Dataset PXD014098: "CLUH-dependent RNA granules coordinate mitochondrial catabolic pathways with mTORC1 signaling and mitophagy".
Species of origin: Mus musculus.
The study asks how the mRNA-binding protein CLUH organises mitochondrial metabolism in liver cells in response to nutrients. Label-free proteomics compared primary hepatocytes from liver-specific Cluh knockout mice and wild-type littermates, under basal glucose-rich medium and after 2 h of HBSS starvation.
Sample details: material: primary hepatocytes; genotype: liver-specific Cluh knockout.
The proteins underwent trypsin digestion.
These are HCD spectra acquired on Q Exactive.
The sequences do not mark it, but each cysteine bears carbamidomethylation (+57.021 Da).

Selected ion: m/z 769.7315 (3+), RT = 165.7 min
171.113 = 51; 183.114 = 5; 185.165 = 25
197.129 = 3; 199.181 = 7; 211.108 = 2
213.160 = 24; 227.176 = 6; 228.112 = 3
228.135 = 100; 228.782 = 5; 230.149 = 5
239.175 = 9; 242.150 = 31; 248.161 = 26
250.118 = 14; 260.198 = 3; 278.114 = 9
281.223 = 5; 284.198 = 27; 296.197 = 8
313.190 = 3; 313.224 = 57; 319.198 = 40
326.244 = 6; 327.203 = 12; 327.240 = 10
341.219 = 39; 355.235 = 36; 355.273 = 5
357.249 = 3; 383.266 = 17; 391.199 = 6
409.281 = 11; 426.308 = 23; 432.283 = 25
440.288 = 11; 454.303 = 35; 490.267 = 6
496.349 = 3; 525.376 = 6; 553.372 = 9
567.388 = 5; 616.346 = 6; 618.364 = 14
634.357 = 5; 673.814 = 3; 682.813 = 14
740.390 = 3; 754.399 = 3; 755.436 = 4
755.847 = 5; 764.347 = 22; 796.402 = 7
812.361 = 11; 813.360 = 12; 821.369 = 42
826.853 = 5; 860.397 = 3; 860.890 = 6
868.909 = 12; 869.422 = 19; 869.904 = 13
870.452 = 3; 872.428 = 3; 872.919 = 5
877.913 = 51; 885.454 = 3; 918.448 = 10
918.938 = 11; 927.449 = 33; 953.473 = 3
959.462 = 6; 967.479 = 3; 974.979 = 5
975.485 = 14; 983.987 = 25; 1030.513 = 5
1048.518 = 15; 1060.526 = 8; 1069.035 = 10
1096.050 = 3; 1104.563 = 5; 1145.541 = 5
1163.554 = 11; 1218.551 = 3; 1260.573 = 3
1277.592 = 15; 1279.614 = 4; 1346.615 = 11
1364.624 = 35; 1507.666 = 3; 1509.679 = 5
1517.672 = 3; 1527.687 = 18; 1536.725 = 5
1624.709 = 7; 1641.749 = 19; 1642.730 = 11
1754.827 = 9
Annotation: 248.161 is y2 +TK, 319.198 is y3 +A, 432.283 is y4 +L, 634.357 is y5 +W[Oxidation], 885.454 is y7 +NH, 1048.518 is y8 +Y, 1163.554 is y9 +D, 1277.592 is y10 +N, 1364.624 is y11 +S, 682.813 is y11^2, 1527.687 is y12 +Y, 764.347 is y12^2, 1641.749 is y13 +N, 821.369 is y13^2, 1754.827 is y14 +L, 877.913 is y14^2, 927.449 is y15^2 +V, 983.987 is y16^2 +L, 1069.035 is y18^2 +GL, 1104.563 is y19^2 +A, 171.113 is b2 +VA, 228.135 is b3 +G, 341.219 is b4 +L, 454.303 is b5 +L, 553.372 is b6 +V, 1030.513 is b18^2, 230.149 is y2-18, 616.346 is y5-18, 1145.541 is y9-18, 1260.573 is y10-17, 1346.615 is y11-18, 673.814 is y11-18^2, 1509.679 is y12-18, 1624.709 is y13-17, 812.361 is y13-18^2, 868.909 is y14-18^2, 918.448 is y15-18^2, 918.938 is y15-17^2, 974.979 is y16-18^2, 975.485 is y16-17^2, 1060.526 is y18-17^2, 1096.050 is y19-17^2, 313.224 is a4, 426.308 is a5, 525.376 is a6, 185.165 is int LV-28, 199.181 is int LL-28, 213.160 is int LV, 227.176 is int LL, 242.150 is int AGL, 250.118 is int NY-28, 278.114 is int NY, 284.198 is int GLL, 326.244 is int LLV, 327.203 is int VLN, 355.235 is int AGLL, 383.266 is int GLLV, 391.199 is int LNY, 440.288 is int LVLN, 490.267 is int VLNY
ID: VAGLLVLNYSNDYNHW[Oxidation]LATK - 0.70; or VAGLLVLNYSNDYNH[Oxidation]WLATK - 0.05
Neutral mass: 2306.173 Da